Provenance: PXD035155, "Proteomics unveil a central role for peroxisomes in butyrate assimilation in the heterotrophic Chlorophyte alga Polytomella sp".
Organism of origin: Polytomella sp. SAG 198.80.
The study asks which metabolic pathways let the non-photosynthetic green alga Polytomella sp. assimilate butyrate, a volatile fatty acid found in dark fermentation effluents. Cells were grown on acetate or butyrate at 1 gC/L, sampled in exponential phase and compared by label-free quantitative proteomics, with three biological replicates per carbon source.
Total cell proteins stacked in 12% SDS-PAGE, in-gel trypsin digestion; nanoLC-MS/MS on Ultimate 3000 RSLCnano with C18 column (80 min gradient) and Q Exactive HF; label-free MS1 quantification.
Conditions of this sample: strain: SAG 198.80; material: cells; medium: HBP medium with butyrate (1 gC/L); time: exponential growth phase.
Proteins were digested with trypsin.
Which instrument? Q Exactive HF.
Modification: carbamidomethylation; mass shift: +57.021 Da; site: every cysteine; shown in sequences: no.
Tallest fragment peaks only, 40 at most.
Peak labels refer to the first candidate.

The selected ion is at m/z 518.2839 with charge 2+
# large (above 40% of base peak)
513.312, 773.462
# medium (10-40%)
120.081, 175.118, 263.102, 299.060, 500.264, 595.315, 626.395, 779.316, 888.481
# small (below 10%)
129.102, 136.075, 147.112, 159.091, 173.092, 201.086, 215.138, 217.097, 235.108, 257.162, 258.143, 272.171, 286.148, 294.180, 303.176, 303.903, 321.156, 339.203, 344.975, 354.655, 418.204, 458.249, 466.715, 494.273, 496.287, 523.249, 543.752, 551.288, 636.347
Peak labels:
y1: 175.118
y2: 303.176
y4: 513.312
y4(2+): 257.162
y5: 626.395
y6: 773.462
y7: 888.481
b2: 263.102
b4: 523.249
y2-NH3: 286.148
y4-NH3: 496.287
a2: 235.108
int PLQ: 339.203
Imm-F: 120.081
Potential peptides:
1. FDFLPLQR | 0.99
Mods: none | Calculated monoisotopic mass: 1034.5549 Da | Precursor error: -1.6 ppm | Explained intensity: 62% | Protein: UTP25 C-terminal domain-containing protein (PPAR00522_LOCUS3342, A0A7S0YF57) | Protein positions: 192-199 | Measured neutral mass: 1034.553 Da